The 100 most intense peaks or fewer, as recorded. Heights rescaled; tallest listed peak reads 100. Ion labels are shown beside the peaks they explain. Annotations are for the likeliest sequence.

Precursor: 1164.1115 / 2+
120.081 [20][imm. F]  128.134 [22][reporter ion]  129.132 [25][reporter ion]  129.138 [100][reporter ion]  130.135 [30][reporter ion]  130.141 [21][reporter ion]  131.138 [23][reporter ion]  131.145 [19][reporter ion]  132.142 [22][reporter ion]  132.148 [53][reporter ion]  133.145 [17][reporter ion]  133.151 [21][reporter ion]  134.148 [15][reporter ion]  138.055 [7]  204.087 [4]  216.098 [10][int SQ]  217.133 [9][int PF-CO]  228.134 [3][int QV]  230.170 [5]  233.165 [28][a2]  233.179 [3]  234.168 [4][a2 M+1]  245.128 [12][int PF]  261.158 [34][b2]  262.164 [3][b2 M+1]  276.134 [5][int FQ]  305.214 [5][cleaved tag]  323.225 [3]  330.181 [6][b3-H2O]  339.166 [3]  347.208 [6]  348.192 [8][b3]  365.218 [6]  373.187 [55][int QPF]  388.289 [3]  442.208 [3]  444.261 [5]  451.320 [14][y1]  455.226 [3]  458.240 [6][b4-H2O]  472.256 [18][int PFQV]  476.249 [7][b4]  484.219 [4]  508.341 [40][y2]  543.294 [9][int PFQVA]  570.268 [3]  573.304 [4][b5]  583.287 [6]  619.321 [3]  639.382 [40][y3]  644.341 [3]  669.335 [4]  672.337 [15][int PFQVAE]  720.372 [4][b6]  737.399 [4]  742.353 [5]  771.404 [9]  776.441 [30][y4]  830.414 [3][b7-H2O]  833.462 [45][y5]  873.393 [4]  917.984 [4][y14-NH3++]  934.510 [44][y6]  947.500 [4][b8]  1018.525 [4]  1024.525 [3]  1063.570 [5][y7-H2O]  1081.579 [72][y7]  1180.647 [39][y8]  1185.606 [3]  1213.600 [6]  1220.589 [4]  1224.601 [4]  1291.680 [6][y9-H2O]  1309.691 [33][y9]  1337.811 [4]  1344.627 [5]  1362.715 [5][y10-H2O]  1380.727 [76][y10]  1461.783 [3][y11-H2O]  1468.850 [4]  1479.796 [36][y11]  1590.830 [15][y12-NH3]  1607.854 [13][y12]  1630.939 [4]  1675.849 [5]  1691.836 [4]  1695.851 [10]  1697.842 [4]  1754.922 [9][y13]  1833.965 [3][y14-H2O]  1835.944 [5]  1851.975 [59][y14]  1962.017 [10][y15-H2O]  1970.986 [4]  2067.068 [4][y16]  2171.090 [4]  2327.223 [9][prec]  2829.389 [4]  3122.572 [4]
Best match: FLSQPFQVAEVFTGHMGK[+304.2071] - 99%
Molecular formula: C102[13C]7H164N24[15N]2O28S
Monoisotopic mass: 2326.2105 Da
Mass error: -0.9 ppm
Matched intensity: 87%
Backbone bonds with an ion: 16 of 17
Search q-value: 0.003
Precursor neutral mass: 2326.208 Da

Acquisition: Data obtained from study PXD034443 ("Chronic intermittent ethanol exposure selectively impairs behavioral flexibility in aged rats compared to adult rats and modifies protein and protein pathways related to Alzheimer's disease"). The biological source of the sample is Rattus norvegicus. Sample conditions: material: hippocampus; time: aged (70 weeks old at start); tmt mix: ethanol gavage and water gavage rats; fraction: 14. Protease: trypsin. The instrument used was Q Exactive HF.